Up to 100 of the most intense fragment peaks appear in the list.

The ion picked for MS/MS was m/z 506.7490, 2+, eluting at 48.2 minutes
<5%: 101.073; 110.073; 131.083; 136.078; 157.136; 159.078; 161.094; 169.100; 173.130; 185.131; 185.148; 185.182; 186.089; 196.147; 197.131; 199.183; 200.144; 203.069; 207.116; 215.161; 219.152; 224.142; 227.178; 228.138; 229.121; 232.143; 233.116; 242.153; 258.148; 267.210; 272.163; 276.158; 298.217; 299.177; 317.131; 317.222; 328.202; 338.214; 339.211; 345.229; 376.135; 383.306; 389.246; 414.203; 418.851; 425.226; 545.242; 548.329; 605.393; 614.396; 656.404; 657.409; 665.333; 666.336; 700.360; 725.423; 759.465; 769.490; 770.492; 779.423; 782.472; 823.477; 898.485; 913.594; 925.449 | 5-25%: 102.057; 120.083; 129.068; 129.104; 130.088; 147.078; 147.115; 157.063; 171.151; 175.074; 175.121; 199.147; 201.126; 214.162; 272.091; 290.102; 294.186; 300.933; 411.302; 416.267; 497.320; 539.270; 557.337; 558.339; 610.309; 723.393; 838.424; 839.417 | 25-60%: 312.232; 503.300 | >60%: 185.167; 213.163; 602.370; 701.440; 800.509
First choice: SSDLANMFK, near certain
Modified residues: none; Formula: C43H69N11O15S; Monoisotopic mass: 1011.4695 Da; Error: +13.7 ppm; Share of listed intensity explained: 17%; Bonds covered: 8 of 8; Protein: ABC transporter substrate-binding protein (RAK27_12835, A0AAW9K7Y4); Precursor neutral mass: 1011.483 Da; Stretches of unproven order: none
Peaks accounted for: 147.078: a2; 610.309: y5; 838.424: y7; 290.102: b3; 175.074: b2; 272.091: b3-H2O; 129.104: y1-H2O; 147.115: y1; 723.393: y6; 294.186: y2; 120.083: imm(F); 157.063: b2-H2O; 539.270: y4; 130.088: y1-NH3; 425.226: y3; 925.449: y8
Probable co-eluting peptide: VIVVVSAIGR (2+), giving 175.121: y1; 213.163: b2; 232.143: y2; 312.232: b3; 345.229: y3; 411.302: b4; 416.267: y4; 503.300: y5; 602.370: y6; 701.440: y7; 800.509: y8; 913.594: y9

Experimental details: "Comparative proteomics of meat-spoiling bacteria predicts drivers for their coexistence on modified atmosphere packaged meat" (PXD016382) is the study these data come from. Conditions of this sample: material: bacterial cells; medium: meat simulation medium; time: exponential growth phase. For digestion, trypsin was used. Acquisition: HCD on Q Exactive HF-X.